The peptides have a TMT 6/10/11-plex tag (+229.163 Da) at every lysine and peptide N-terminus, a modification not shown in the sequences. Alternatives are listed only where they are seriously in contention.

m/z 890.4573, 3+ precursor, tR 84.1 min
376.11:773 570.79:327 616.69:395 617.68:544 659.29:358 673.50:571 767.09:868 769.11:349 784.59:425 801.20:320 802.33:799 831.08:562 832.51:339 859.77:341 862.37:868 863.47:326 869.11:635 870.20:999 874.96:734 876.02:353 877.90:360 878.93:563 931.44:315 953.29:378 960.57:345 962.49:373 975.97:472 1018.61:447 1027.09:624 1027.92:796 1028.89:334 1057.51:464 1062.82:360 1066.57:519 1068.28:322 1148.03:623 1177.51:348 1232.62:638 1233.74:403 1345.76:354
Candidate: VINDLFSDVLEEGELDM(ox)EK (confidence 99%)
Modifications: oxidation on M17 | Formula: C111[13C]8H191N23[15N]2O41S | Calculated mass: 2668.3559 Da | Mass error: -2.2 ppm | Backbone bonds with an ion: 10 of 18 | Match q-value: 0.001 | Taxon: Homo sapiens | Residues whose order the peaks leave open: V1-N3, D4-L5, E14-E18
Fragment assignments:
376.11: y1
1066.57: y7
769.11: y11++
870.20: y13++
1057.51: y16++
784.59: b5
931.44: b6
1018.61: b7
1232.62: b9
616.69: b9++
1345.76: b10
673.50: b10++
802.33: b12++
831.08: b13++
1148.03: b18++
1233.74: b9 M+1

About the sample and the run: The biological source of the sample is Homo sapiens. Experimental condition: material: nuclear lysate; extract: streptavidin enrichment of biotin-tagged chromatin proteins. enzyme=trypsin. Mass spectrometer LTQ Orbitrap, fragmentation CID. The fragment scans are low resolution (about ±0.5 m/z).